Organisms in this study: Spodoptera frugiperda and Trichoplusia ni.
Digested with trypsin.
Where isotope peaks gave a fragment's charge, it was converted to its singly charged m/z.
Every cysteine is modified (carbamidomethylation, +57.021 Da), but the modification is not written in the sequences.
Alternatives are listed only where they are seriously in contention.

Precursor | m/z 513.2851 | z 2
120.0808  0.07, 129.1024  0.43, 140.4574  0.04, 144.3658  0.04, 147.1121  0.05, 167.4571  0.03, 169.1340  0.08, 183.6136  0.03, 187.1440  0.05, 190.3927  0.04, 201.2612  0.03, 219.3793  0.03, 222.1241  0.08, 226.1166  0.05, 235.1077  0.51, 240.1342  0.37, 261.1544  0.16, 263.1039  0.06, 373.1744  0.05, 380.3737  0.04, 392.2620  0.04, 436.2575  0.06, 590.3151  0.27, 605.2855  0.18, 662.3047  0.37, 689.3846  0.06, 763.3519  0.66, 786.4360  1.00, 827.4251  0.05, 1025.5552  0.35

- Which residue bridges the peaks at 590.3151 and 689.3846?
  Here the gap is 99.0695, a match for valine (V) with its residue mass of 99.0684.

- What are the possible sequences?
  [Gln->pyro-Glu]-QKPVSLENK
Probability: 99%
Runners-up: none found

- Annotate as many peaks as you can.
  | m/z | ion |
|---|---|
| 129.1024 | y(1)-H2O |
| 147.1121 | y(1) |
| 222.1241 | b(2)-H2O |
| 240.1342 | b(2) |
| 261.1544 | y(2) |
| 373.1744 | y(3)-NH3 |
| 436.2575 | b(4) |
| 590.3151 | y(5) |
| 689.3846 | y(6) |
| 786.4360 | y(7) |

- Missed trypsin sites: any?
  None.